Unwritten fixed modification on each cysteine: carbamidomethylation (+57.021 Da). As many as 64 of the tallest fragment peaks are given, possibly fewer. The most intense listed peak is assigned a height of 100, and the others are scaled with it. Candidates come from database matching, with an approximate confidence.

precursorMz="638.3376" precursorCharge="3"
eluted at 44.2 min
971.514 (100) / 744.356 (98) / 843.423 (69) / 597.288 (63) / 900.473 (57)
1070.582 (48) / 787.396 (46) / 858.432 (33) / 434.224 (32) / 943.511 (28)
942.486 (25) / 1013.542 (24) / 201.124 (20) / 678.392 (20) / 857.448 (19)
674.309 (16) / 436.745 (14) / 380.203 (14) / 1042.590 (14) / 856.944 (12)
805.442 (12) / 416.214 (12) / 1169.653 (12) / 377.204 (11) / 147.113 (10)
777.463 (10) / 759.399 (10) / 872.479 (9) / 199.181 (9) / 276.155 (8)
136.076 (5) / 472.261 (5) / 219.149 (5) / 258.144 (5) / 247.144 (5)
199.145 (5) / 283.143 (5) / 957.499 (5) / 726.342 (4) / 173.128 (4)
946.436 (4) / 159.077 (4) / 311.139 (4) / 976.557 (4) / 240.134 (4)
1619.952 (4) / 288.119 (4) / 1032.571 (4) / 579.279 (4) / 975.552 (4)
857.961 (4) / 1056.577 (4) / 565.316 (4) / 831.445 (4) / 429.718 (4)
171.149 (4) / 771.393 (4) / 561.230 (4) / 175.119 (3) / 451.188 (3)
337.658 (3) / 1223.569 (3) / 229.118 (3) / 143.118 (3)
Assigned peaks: y1 147.113; y2 276.155; y3 377.204; y4 434.224; y5 597.288; y6 744.356; y7 843.423; y8 942.486; y15++ 856.944; b2 201.124; b6 674.309; b6++ 337.658; b7 787.396; b8 900.473; b9 971.514; b10 1070.582; b11 1169.653; y2-H2O 258.144; y4-H2O 416.214; y5-H2O 579.279; y6-H2O 726.342; a2 173.128; a7 759.399; a8 872.479; a10 1042.590; int(GT) 159.077; int(VV-CO) 171.149; int(VV) 199.145; int(VF-CO) 219.149; int(DL) 229.118; int(VF) 247.144; int(FY-CO) 283.143; int(GTE) 288.119; int(FY) 311.139; Y immonium 136.076; y15++ isotope 857.448
Call: ISSDRDLLAVVFYGTEK
ID confidence: 0.99
Alternative assignments: none
Formula: C86H137N21O28
Theoretical neutral mass: 1911.9942 Da
Precursor error: -1.7 ppm
Cleavages seen: 12 of 16
Protein match: X-ray repair cross-complementing protein 6 (XRCC6, P12956)
Residues: 76-92
Neutral mass: 1911.991 Da
Order not fixed by the main ion series: I1-S2, S3-D6

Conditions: Origin (species): Homo sapiens. Sample details: run type: fraction series; strain: MHCC97H; material: cells; health: hepatocellular carcinoma; method: Q Exactive, data-dependent LC-MS/MS; fraction: fraction 14. Fragmentation: HCD.